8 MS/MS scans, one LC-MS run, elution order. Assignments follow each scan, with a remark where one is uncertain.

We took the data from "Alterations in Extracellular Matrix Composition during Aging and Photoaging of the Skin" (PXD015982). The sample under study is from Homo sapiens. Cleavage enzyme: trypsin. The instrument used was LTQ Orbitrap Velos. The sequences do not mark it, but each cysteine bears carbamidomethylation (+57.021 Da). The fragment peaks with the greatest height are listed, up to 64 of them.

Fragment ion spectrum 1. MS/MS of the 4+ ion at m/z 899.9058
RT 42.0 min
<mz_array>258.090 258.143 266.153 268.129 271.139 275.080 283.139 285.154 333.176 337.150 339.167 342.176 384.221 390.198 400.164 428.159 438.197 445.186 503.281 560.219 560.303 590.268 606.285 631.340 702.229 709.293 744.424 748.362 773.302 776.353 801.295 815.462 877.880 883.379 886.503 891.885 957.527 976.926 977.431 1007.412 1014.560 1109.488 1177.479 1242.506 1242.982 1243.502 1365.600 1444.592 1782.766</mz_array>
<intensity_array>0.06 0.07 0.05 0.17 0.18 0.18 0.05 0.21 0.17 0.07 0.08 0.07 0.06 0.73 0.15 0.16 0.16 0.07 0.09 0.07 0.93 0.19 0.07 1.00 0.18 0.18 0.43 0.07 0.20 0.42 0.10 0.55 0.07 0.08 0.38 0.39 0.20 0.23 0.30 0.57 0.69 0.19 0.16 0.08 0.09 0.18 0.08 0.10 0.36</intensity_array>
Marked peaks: y3+ 333.176, y4+ 390.198, y5+ 503.281, y6+ 560.303, y7+ 631.340, y8+ 744.424, y9+ 815.462, y10+ 886.503, y11+ 957.527, y12+ 1014.560, b8+ 709.293, b11+ 1007.412, b13+ 1177.479, b16+ 1444.592, b20+ 1782.766, b20++ 891.885, b22++ 976.926, b27++ 1242.506, y2-H2O+ 258.143, b20-NH3++ 883.379, internal-PC 258.090, internal-P[Oxidation]GP 268.129, internal-GGVG 271.139, internal-CGG 275.080, internal-GVGA 285.154, internal-P[Oxidation]PGA 339.167, internal-P[Oxidation]GPC 428.159, internal-P[Oxidation]GPP[Oxidation]G 438.197, internal-PGHP[Oxidation]GQ 590.268, b22++ isotope 977.431
Shortlist:
#1 GSEGSPGHP[Oxidation]GQP[Oxidation]GPP[Oxidation]GP[Oxidation]PGAP[Oxidation]GPCCGGVGAAAIAGIGGEK, 0.10
#2 GSEGSPGHP[Oxidation]GQP[Oxidation]GP[Oxidation]PGPP[Oxidation]GAP[Oxidation]GPCCGGVGAAAIAGIGGEK, 0.10
#3 GSEGSPGHP[Oxidation]GQP[Oxidation]GPPGP[Oxidation]P[Oxidation]GAP[Oxidation]GPCCGGVGAAAIAGIGGEK, 0.05
#4 GSEGSPGHP[Oxidation]GQP[Oxidation]GP[Oxidation]P[Oxidation]GPPGAP[Oxidation]GPCCGGVGAAAIAGIGGEK, 0.05
#5 something else, 0.70
Same sequence; the site is what is uncertain.

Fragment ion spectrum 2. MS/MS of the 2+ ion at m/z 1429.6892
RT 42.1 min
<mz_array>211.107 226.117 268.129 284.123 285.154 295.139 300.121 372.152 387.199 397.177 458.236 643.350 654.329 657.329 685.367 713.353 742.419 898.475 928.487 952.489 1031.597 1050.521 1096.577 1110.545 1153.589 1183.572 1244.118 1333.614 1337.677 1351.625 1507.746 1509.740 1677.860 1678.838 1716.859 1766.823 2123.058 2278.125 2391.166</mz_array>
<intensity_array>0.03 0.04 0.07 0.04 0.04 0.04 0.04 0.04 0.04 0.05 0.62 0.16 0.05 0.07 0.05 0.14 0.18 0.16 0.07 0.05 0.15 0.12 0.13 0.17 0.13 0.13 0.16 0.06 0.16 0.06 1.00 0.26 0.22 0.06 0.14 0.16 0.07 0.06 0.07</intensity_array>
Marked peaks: y4+ 458.236, y6+ 643.350, y7+ 742.419, y9+ 928.487, y11+ 1096.577, y12+ 1153.589, y14+ 1337.677, y16+ 1507.746, y18+ 1677.860, y22+ 2123.058, y23++ 1110.545, y26++ 1244.118, b4+ 372.152, b14+ 1351.625, b14-H2O+ 1333.614, internal-PP[Oxidation] 211.107, internal-GPA 226.117, internal-GPP[Oxidation] 268.129, internal-PGE 284.123
Shortlist:
#1 GEQGPP[Oxidation]GPP[Oxidation]GFQGLP[Oxidation]GPSGPAGEVGKPGER, 0.35
#2 something else, 0.65

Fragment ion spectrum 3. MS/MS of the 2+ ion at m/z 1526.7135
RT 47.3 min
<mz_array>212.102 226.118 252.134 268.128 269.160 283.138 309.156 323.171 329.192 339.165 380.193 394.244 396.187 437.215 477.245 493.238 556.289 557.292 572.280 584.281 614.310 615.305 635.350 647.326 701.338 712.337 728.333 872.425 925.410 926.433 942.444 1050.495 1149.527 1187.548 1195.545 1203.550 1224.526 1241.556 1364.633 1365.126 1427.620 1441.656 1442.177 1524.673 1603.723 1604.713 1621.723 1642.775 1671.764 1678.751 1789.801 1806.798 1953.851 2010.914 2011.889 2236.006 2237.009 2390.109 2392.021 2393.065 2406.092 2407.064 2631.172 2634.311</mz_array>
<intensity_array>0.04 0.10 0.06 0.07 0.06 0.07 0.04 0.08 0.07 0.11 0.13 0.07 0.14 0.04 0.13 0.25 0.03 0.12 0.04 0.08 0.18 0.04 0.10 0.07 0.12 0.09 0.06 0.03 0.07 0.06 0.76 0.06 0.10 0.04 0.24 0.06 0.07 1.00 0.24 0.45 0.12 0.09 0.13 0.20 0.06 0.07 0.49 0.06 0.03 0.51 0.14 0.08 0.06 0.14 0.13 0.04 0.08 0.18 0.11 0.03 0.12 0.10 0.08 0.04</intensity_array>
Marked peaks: y3+ 329.192, y5+ 557.292, y6+ 614.310, y7+ 701.338, y10+ 942.444, y13+ 1241.556, y15+ 1427.620, y16+ 1524.673, y17+ 1621.723, y18+ 1678.751, y19+ 1806.798, y20+ 1953.851, y21+ 2010.914, y23+ 2236.006, y25+ 2390.109, y25++ 1195.545, y28+ 2631.172, y29++ 1364.633, y31++ 1441.656, y10-NH3+ 925.410, y13-NH3+ 1224.526, y17-H2O+ 1603.723, y17-NH3+ 1604.713, y19-NH3+ 1789.801, internal-PQ 226.118, internal-PGP 252.134, internal-GPP[Oxidation] 268.128, internal-GPQ 283.138, internal-GPPG 309.156, internal-APGP 323.171, internal-PP[Oxidation]GA 339.165, internal-PGPQ 380.193, internal-P[Oxidation]GAPG 396.187, internal-PGPQG 437.215, internal-PGPP[Oxidation]GA 493.238, internal-PGPQGF 584.281, y29++ isotope 1365.126, y23+ isotope 2237.009
Shortlist:
#1 GLPGPP[Oxidation]GAPGPQGFQGPPGEP[Oxidation]GEP[Oxidation]GASGPMGPR, 0.55
#2 GLP[Oxidation]GPPGAPGPQGFQGPPGEP[Oxidation]GEP[Oxidation]GASGPMGPR, 0.10
#3 GLPGPPGAP[Oxidation]GPQGFQGPPGEP[Oxidation]GEP[Oxidation]GASGPMGPR, 0.05
#4 something else, 0.30
Same sequence; the site is what is uncertain.

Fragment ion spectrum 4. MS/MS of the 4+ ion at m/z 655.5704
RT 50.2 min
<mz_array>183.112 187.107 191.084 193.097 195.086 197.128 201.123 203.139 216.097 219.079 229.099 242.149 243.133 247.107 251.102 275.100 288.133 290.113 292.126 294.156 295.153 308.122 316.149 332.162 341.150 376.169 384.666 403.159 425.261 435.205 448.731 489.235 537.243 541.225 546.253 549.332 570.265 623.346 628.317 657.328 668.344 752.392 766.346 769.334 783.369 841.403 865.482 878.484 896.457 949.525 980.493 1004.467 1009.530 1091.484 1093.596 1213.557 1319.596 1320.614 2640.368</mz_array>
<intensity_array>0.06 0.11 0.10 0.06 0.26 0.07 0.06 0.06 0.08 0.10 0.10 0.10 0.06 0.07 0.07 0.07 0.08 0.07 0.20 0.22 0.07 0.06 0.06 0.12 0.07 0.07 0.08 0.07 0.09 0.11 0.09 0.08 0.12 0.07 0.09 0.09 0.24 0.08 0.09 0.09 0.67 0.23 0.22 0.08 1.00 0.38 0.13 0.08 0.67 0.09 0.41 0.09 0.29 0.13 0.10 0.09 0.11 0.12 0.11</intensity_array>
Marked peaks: y3+ 425.261, y6+ 668.344, y7+ 783.369, y8+ 896.457, y8++ 448.731, y9+ 1009.530, b7+ 841.403, b8+ 1004.467, b9+ 1091.484, b9++ 546.253, b11+ 1319.596, y2-NH3+ 295.153, y7-NH3+ 766.346, b9-H2O++ 537.243, internal-SV 187.107, internal-LQ 242.149, internal-EL 243.133, internal-YS 251.102, internal-GYS-H2O 290.113, internal-YQ 292.126, internal-GYS 308.122, internal-SVE 316.149
Shortlist:
#1 CERPLQGYSVEYQLLN[Deamidated]GGELHR, 0.90

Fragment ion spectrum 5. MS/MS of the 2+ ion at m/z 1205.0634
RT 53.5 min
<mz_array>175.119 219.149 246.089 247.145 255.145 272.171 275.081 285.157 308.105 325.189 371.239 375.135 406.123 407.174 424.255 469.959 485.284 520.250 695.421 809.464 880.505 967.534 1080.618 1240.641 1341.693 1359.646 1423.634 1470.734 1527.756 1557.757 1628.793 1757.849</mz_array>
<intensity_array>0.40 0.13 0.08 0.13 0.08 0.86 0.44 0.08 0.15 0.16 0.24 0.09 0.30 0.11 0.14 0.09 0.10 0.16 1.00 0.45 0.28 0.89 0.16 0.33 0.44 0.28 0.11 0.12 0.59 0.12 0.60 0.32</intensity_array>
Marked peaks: y1+ 175.119, y2+ 272.171, y3+ 371.239, y4+ 485.284, y6+ 695.421, y7+ 809.464, y8+ 880.505, y9+ 967.534, y10+ 1080.618, y11+ 1240.641, y12+ 1341.693, y13+ 1470.734, y14+ 1527.756, y15+ 1628.793, y16+ 1757.849, b2+ 247.145, b3+ 407.174, y2-NH3+ 255.145, a2+ 219.149, internal-NM 246.089, internal-CN 275.081, internal-FC 308.105, internal-NPL 325.189, internal-NME 375.135, internal-CNM 406.123, internal-PLNV 424.255
Shortlist:
#1 VFCNMETGETCISANPLNVPR, 0.90

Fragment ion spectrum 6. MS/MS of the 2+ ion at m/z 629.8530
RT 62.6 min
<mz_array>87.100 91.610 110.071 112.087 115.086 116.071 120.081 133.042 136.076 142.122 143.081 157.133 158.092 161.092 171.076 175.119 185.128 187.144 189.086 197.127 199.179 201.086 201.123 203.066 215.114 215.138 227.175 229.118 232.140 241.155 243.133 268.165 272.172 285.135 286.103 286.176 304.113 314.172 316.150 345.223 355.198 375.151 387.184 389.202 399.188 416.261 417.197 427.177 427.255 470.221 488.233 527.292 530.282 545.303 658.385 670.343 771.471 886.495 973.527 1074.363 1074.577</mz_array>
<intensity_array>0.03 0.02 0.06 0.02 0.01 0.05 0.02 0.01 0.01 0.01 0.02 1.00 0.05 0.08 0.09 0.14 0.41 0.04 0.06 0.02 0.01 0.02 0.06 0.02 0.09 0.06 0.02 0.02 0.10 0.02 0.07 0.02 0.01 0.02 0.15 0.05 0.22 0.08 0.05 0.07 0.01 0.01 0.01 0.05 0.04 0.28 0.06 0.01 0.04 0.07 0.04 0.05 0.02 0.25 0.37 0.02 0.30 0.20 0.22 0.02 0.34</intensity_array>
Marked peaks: y1+ 175.119, y2+ 232.140, y3+ 345.223, y4+ 416.261, y5+ 545.303, y6+ 658.385, y7+ 771.471, y8+ 886.495, y9+ 973.527, y10+ 1074.577, b2+ 185.128, b3+ 286.176, b5+ 488.233, y1-NH3+ 158.092, y2-NH3+ 215.114, y5-H2O+ 527.292, b3-H2O+ 268.165, b4-H2O+ 355.198, b5-H2O+ 470.221, a2+ 157.133, internal-TS-CO 161.092, internal-TS-H2O 171.076, internal-IT-CO 187.144, internal-TS 189.086, internal-IT-H2O 197.127, internal-IL-CO 199.179, internal-EA 201.086, internal-DI-CO 201.123, internal-SD 203.066, internal-IT 215.138, internal-IL 227.175, internal-DI 229.118, internal-LE 243.133, internal-TSD-H2O 286.103, internal-TSD 304.113, internal-LEA 314.172, internal-SDI 316.150, internal-ITSD 417.197, internal-ILEA 427.255, R-NH3 immonium 112.087
Shortlist:
#1 AITSDILEALGR, 0.99

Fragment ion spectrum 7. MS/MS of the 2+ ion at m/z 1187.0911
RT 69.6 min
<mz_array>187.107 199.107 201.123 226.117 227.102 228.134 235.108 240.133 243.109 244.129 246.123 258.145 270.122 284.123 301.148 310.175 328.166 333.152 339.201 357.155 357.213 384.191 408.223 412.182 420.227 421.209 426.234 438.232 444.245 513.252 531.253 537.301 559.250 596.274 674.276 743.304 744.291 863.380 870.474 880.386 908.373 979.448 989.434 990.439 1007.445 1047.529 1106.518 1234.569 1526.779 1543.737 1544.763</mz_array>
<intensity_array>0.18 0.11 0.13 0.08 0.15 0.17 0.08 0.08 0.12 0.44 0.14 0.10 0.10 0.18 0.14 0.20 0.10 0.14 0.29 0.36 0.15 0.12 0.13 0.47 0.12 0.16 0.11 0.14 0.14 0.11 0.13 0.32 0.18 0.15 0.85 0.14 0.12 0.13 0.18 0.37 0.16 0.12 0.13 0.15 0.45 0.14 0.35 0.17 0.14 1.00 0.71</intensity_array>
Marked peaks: y2+ 310.175, y3+ 438.232, y4+ 537.301, y7+ 870.474, y13+ 1543.737, b2+ 187.107, b3+ 244.129, b4+ 357.213, b5+ 444.245, y3-NH3+ 421.209, b3-H2O+ 226.117, b4-H2O+ 339.201, b5-H2O+ 426.234, internal-GLS-H2O 240.133, internal-GLS 258.145, internal-PEG 284.123, internal-GQF 333.152, internal-PEGQ 412.182, internal-PEGQF 559.250, internal-PEGQFD 674.276
Shortlist:
#1 SVGLSWTVPEGQFDSFVVQYK, 0.90

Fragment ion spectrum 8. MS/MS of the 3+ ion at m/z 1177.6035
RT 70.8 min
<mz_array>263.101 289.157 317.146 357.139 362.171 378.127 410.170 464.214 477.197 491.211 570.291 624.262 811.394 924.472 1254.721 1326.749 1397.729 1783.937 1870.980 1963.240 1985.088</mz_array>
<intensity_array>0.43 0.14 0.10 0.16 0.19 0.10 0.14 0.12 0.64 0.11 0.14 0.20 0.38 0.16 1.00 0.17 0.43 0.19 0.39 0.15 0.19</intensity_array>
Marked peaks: y12+ 1254.721, y17+ 1783.937, y18+ 1870.980, y27++ 1397.729, b3+ 362.171, b4+ 477.197, b5+ 624.262, internal-FD 263.101, internal-PGSD 357.139, internal-FDF 410.170
Shortlist:
#1 DVFDFIPGSDQLNVISCQGLAPSQGRP[Oxidation]GLSLVK, 0.35
#2 something else, 0.65